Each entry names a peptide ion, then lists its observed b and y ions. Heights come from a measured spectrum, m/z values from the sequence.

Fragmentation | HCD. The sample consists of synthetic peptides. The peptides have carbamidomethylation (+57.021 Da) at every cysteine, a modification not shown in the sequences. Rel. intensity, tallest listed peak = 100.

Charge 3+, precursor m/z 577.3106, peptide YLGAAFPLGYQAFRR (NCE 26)
277.155 10 b(2)
334.176 3 b(3)
554.307 5 y(9)^2+
627.841 6 y(10)^2+
663.359 11 y(11)^2+
698.878 5 y(12)^2+
727.389 100 y(13)^2+
783.931 9 y(14)^2+

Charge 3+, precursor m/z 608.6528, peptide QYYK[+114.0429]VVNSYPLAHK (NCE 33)
147.113 6 y(1)
283.176 11 y(5)^2+
284.172 25 y(2)
292.129 5 b(2)
355.209 17 y(3)
364.708 2 y(6)^2+
455.193 5 b(3)
465.246 1 y(8)^2+
468.293 8 y(4)
514.780 1 y(9)^2+
565.346 100 y(5)
685.383 1 y(11)^2+
697.330 2 b(4)
728.409 12 y(6)
766.915 1 y(12)^2+
796.399 2 b(5)
815.441 18 y(7)
895.467 2 b(6)
929.484 26 y(8)
1028.552 8 y(9)
1127.621 3 y(10)

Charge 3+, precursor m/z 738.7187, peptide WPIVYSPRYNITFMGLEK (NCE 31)
147.113 17 y(1)
276.155 14 y(2)
284.139 16 b(2)
389.239 5 y(3)
397.223 18 b(3)
446.261 15 y(4)
496.292 5 b(4)
577.301 8 y(5)
724.370 8 y(6)
734.884 12 y(12)^2+
745.893 1 b(12)^2+
778.401 25 y(13)^2+
819.427 3 b(13)^2+
825.417 6 y(7)
859.932 67 y(14)^2+
909.466 100 y(15)^2+
966.008 51 y(16)^2+
1014.535 75 y(17)^2+
1034.522 3 b(17)^2+
1215.608 1 y(10)

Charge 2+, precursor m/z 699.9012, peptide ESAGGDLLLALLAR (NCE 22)
217.082 6 b(2)
246.156 36 y(2)
288.119 8 b(3)
345.140 7 b(4)
359.240 40 y(3)
402.162 4 b(5)
472.324 40 y(4)
517.189 11 b(6)
543.361 78 y(5)
556.345 2 y(11)^2+
591.864 17 y(12)^2+
630.273 12 b(7)
635.380 7 y(13)^2+
656.445 100 y(6)
743.357 21 b(8)
769.529 65 y(7)
856.441 14 b(9)
882.614 29 y(8)
927.478 11 b(10)
997.640 19 y(9)
1040.562 9 b(11)
1054.662 21 y(10)
1111.683 39 y(11)
1153.646 6 b(12)
1182.720 8 y(12)
1224.683 5 b(13)

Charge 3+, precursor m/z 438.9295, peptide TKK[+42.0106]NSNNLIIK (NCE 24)
147.113 100 y(1)
187.144 4 y(3)^2+
230.150 10 b(2)
243.686 6 y(4)^2+
257.653 4 b(4)^2+
260.197 70 y(2)
301.169 12 b(5)^2+
357.729 3 y(6)^2+
358.190 14 b(6)^2+
373.281 96 y(3)
400.255 17 b(3)
415.212 36 b(7)^2+
471.754 29 b(8)^2+
486.365 58 y(4)
514.298 22 b(4)
528.296 10 b(9)^2+
543.319 14 y(9)^2+
600.408 76 y(5)
601.330 25 b(5)
607.367 27 y(10)^2+
714.451 30 y(6)
715.373 7 b(6)
801.483 6 y(7)
829.416 19 b(7)
942.500 15 b(8)
1055.584 7 b(9)

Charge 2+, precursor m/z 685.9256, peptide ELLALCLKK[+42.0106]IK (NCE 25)
147.113 27 y(1)
243.134 55 b(2)
260.197 15 y(2)
356.218 34 b(3)
416.260 1 y(6)^2+
427.255 35 b(4)
430.302 28 y(3)
472.802 12 y(7)^2+
508.320 43 y(8)^2+
540.339 13 b(5)
556.331 15 b(9)^2+
558.397 21 y(4)
564.862 100 y(9)^2+
612.873 2 b(10)^2+
621.404 28 y(10)^2+
671.481 17 y(5)
700.370 10 b(6)
813.454 9 b(7)
831.512 72 y(6)
941.549 4 b(8)
944.596 62 y(7)
1015.633 61 y(8)
1111.654 21 b(9)
1128.717 25 y(9)
1224.738 27 b(10)

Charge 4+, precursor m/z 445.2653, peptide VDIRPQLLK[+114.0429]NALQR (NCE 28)
175.119 18 y(1)
215.103 22 b(2)
303.178 31 y(2)
355.203 6 b(6)^2+
416.262 73 y(3)
422.243 20 y(6)^2+
478.785 15 y(7)^2+
487.299 44 y(4)
521.986 26 y(12)^3+
535.327 11 y(8)^2+
560.329 55 y(13)^3+
589.356 4 b(9)^2+
601.342 100 y(5)
647.883 10 y(10)^2+
709.399 6 b(6)
725.934 12 y(11)^2+
822.483 8 b(7)
843.480 37 y(6)
935.567 5 b(8)
956.564 9 y(7)

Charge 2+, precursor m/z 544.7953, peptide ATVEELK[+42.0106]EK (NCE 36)
147.113 9 y(1)
173.092 48 b(2)
272.160 7 b(3)
276.155 22 y(2)
401.203 2 b(4)
446.261 72 y(3)
458.753 1 y(7)^2+
530.246 1 b(5)
559.345 49 y(4)
643.330 1 b(6)
688.388 61 y(5)
817.430 100 y(6)
916.499 43 y(7)
1017.546 3 y(8)

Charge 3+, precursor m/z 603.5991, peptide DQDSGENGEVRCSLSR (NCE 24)
244.093 26 b(2)
359.120 8 b(3)
389.703 2 y(6)^2+
439.237 3 y(7)^2+
446.152 3 b(4)
532.269 5 y(9)^2+
589.291 11 y(10)^2+
653.812 6 y(11)^2+
682.323 26 y(12)^2+
725.839 38 y(13)^2+
783.352 100 y(14)^2+

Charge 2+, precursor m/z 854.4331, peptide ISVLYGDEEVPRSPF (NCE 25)
201.123 6 b(2)
263.139 8 y(2)
300.192 26 b(3)
350.171 3 y(3)
413.276 15 b(4)
506.272 3 y(4)
576.339 6 b(5)
603.325 100 y(5)
633.361 1 b(6)
648.299 6 y(11)^2+
702.393 12 y(6)
704.841 7 y(12)^2+
748.388 3 b(7)
754.375 3 y(13)^2+
831.436 9 y(7)
877.430 2 b(8)
960.479 9 y(8)
1006.473 6 b(9)
1075.505 8 y(9)
1105.541 7 b(10)
1132.527 49 y(10)
1295.590 34 y(11)
1358.695 2 b(12)
1408.674 9 y(12)
1445.727 3 b(13)
1507.743 1 y(13)

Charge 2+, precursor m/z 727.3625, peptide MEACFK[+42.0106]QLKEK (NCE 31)
147.113 46 y(1)
261.090 88 b(2)
276.155 26 y(2)
332.127 32 b(3)
404.250 33 y(3)
492.158 7 b(4)
517.334 33 y(4)
561.802 46 y(8)^2+
597.321 93 y(9)^2+
645.393 40 y(5)
661.842 42 y(10)^2+
815.499 49 y(6)
962.567 59 y(7)
1050.475 6 b(8)
1122.598 53 y(8)
1193.635 100 y(9)
1322.677 10 y(10)

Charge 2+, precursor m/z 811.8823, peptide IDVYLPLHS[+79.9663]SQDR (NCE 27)
175.119 9 y(1)
229.118 8 b(2)
328.187 42 b(3)
418.204 4 y(3)
491.250 40 b(4)
510.219 26 y(8)^2+
566.761 11 y(9)^2+
604.334 16 b(5)
648.293 15 y(10)^2+
672.235 5 y(5)
697.827 20 y(11)^2+
755.340 9 y(12)^2+
809.294 8 y(6)
951.530 6 b(8)
1019.431 100 y(8)
1132.515 14 y(9)
1295.578 8 y(10)

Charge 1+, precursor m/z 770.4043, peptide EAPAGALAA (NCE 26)
201.087 3 b(2)
274.176 3 y(3)
298.140 5 b(3)
369.177 5 b(4)
402.235 4 y(5)
426.198 15 b(5)
497.235 60 b(6)
570.325 100 y(7)
610.320 99 b(7)
681.357 69 b(8)

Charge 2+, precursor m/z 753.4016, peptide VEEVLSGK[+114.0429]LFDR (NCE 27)
175.119 8 y(1)
229.118 35 b(2)
290.146 7 y(2)
358.161 57 b(3)
437.214 11 y(3)
457.229 28 b(4)
468.749 5 y(7)^2+
525.291 9 y(8)^2+
550.298 12 y(4)
570.313 11 b(5)
574.825 6 y(9)^2+
639.346 15 y(10)^2+
657.345 4 b(6)
703.867 10 y(11)^2+
792.436 8 y(5)
849.458 48 y(6)
936.490 100 y(7)
956.505 4 b(8)
1049.574 90 y(8)
1069.589 4 b(9)
1148.642 21 y(9)
1277.685 23 y(10)